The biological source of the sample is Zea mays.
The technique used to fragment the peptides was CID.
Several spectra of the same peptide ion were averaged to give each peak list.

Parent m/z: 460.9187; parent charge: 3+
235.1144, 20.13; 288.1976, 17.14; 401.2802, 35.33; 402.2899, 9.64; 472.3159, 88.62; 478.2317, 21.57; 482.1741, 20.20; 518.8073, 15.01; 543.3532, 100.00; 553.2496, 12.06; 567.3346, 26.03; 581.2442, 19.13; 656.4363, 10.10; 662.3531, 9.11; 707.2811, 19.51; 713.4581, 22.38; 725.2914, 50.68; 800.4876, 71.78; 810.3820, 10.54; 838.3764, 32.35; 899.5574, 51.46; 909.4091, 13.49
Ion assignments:
288.1976  y2 +LR
401.2802  y3 +L
472.3159  y4 +A
543.3532  y5 +A
656.4363  y6 +L
713.4581  y7 +G
800.4876  y8 +S
899.5574  y9 +V
518.8073  y10^2+ +H
567.3346  y11^2+ +P
482.1741  b4
581.2442  b5 +V
725.2914  b7 +SG
838.3764  b8 +L
909.4091  b9 +A
707.2811  b7-H2O
553.2496  a5
810.3820  a8
235.1144  internal PH
478.2317  internal PHVSG
402.2899  y3 M+1
Best candidate: SC(cam)PHVSGLAALLR
Estimated confidence: almost certain, 99%
Modified residues: carbamidomethylation on C2
Elemental formula: C59H101N19O17S
Explained intensity: 99%
Bonds covered: 10 of 12